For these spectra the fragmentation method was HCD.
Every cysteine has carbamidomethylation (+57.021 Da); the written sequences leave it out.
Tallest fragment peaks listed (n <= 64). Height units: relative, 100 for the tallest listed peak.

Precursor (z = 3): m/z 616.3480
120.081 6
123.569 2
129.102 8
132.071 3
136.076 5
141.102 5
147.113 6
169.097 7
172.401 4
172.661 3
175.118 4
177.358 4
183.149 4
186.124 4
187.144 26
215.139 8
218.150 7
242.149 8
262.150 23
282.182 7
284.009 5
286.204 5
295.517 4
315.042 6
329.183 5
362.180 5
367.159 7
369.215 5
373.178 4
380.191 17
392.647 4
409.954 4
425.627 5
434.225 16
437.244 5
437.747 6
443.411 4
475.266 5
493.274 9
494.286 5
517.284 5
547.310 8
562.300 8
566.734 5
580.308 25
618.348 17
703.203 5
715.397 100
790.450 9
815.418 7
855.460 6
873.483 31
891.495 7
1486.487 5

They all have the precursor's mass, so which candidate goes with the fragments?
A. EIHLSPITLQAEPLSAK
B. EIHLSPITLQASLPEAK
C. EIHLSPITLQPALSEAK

C, sequence EIHLSPITLQPALSEAK. In terms of matched b and y ions, the counts are 8 for A, 8 for B and 11 for C.

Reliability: 99%
Peak annotations: y1 (147.113); y2 (218.150); y4 (434.225); y5 (547.310); y6 (618.348); y7 (715.397); b3 (380.191); b4 (493.274); b5 (580.308); b7 (790.450); b8 (891.495); y1-H2O (129.102); y3-H2O (329.183); b3-H2O (362.180); b4-H2O (475.266); b5-H2O (562.300); b8-H2O (873.483); b8-H2O++ (437.244); a2 (215.139); internal PA-CO (141.102); internal PA (169.097); internal LQ (242.149); internal PAL (282.182); internal PALS (369.215)